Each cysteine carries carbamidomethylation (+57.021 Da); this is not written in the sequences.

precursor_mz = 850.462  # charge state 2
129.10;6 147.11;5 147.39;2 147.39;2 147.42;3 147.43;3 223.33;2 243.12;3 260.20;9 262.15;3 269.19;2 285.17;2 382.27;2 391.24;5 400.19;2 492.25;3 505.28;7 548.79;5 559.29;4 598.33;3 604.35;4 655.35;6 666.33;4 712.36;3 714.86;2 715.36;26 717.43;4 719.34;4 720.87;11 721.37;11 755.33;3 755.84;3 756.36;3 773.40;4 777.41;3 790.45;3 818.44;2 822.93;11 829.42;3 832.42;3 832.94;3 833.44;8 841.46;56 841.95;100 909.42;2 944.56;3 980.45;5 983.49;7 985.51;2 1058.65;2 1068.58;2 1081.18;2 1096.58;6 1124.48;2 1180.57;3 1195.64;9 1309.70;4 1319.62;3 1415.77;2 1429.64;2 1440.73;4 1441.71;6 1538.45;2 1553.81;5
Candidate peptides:
1. QRDNEINILVNMLK, 99%
Observed mass: 1698.909 Da
Order not fixed by the main ion series: Q1-R2, N4-I6, N7-I8
Assignments: 129.10: y1-H2O; 147.11: y1; 260.20: y2; 285.17: b2; 391.24: y3; 400.19: b3; 492.25: b8^2; 505.28: y4; 548.79: b9^2; 598.33: b10^2; 604.35: y5; 655.35: b11^2; 712.36: b12-NH3^2; 717.43: y6; 720.87: b12^2; 721.37: b12^2 M+1; 756.36: b6; 777.41: b13^2; 841.46: precursor-H2O^2; 841.95: precursor-NH3^2; 944.56: y8; 983.49: b8; 1068.58: a9; 1096.58: b9; 1195.64: b10; 1309.70: b11; 1415.77: y12; 1440.73: b12; 1553.81: b13

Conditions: Sample details: run type: standard. Fragmentation = HCD. Origin: chemical peptide synthesis.